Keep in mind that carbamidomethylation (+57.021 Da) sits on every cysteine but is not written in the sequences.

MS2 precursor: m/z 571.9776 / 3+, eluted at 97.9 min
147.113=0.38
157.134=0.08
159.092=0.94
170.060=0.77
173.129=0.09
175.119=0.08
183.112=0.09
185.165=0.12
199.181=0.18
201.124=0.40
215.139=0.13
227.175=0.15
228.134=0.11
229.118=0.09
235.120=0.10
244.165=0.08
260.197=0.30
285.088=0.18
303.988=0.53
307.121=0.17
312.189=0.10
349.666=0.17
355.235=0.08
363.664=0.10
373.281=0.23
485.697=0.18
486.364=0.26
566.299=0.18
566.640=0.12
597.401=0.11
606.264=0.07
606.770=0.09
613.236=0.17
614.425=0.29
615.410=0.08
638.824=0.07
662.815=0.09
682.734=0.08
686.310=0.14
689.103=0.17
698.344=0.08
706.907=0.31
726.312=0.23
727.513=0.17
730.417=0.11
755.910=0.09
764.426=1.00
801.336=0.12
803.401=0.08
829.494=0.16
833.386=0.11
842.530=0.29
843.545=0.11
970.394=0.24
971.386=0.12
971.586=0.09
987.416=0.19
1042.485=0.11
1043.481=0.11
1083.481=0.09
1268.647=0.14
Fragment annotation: {"y13^2": 764.426, "imm. W": 159.092, "internal-DL-CO": 201.124, "y1": 147.113, "y12^2": 706.907, "y2": 260.197, "y5": 614.425, "y7": 842.530, "y4": 486.364, "b8-NH3": 970.394, "b6-NH3": 726.312, "y3": 373.281, "b8": 987.416, "internal-IL-CO": 199.181, "b8-NH3^2": 485.697, "p-NH3^3": 566.299, "b5-NH3": 613.236, "b5-NH3^2": 307.121, "y6": 727.513, "internal-IL": 227.175, "y5-NH3": 597.401, "b6-NH3^2": 363.664, "y8": 971.586, "internal-DL": 229.118, "b10-NH3^2 isotope": 606.770, "y13-NH3^2": 755.910, "b9-NH3": 1083.481, "b11-NH3^2": 662.815, "internal-LQI": 355.235, "b10-NH3^2": 606.264}
Candidates:
1. WDGRDLEDLQILIK (prob. 99%)
Modifications: none
Calculated mass: 1712.9097 Da
Precursor error: +0.7 ppm
Bond coverage: 10 of 13
Organism: Bos taurus
Measured neutral mass: 1712.911 Da
Stretches of unproven order: G3-L6

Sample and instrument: Sample: Bos taurus. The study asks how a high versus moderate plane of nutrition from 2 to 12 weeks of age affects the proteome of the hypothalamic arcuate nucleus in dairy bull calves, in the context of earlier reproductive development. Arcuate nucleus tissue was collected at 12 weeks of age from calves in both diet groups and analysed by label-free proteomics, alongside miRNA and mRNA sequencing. Sample conditions: material: hypothalamic arcuate nucleus. Cleaved with trypsin. Instrument used: Q Exactive HF. Fragmentation used: HCD.